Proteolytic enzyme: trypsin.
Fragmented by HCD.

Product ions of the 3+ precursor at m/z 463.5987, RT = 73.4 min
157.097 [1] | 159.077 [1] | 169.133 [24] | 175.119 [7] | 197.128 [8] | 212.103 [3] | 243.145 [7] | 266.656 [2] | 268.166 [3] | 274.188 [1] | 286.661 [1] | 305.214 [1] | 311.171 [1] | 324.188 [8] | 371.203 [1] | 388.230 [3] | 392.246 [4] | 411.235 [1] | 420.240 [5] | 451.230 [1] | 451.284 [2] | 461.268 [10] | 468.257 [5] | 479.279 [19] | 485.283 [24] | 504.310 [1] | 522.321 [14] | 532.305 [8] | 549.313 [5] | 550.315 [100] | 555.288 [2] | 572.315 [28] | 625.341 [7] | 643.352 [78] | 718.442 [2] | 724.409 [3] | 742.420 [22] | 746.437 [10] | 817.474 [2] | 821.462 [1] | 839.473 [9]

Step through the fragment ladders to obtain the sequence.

The uncharged mass of the precursor at m/z 463.5987 (3+) is 1387.774 Da.

Take water plus a proton (19.018) as the start and read the y series from the C-terminus:
y1 175.119: +156.101 = R
y2 274.188: +99.069 = V
y3 388.230: +114.042 = N
y4 485.283: +97.053 = P
y5 572.315: +87.032 = S
y6 643.352: +71.037 = A
y7 742.420: +99.068 = V
y8 839.473: +97.053 = P
From the end of the y ladder to the whole peptide (MH+): 549.31 = tentatively M + N, after taking off the terminal +304.21, order unknown

b series read N-terminus first; origin at a proton (1.007):
b1 392.246: +391.239 = S with the terminal +304.21
b2 479.279: +87.033 = S
b3 550.315: +71.036 = A
b5 746.437: +196.122 = tentatively P + V, order unknown
b6 817.474: +71.037 = A

So the match is (+304.21)-SSAPVASPNVR, and its mass works out to 1387.774 Da.

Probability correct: 99%
Labelled peaks:
m/z 159.077: internal-SA
m/z 169.133: internal-PV-CO
m/z 175.119: y1
m/z 197.128: internal-PV
m/z 212.103: internal-PN
m/z 243.145: y4++
m/z 268.166: internal-APV
m/z 274.188: y2
m/z 286.661: y5++
m/z 305.214: whole tag
m/z 311.171: internal-PNV
m/z 371.203: y3-NH3
m/z 388.230: y3
m/z 392.246: b1
m/z 411.235: y8-H2O++
m/z 420.240: y8++
m/z 451.284: a2
m/z 461.268: b2-H2O
m/z 468.257: y4-NH3
m/z 479.279: b2
m/z 485.283: y4
m/z 522.321: a3
m/z 532.305: b3-H2O
m/z 550.315: b3
m/z 555.288: y5-NH3
m/z 572.315: y5
m/z 625.341: y6-H2O
m/z 643.352: y6
m/z 718.442: a5
m/z 724.409: y7-H2O
m/z 742.420: y7
m/z 746.437: b5
m/z 817.474: b6
m/z 821.462: y8-H2O
m/z 839.473: y8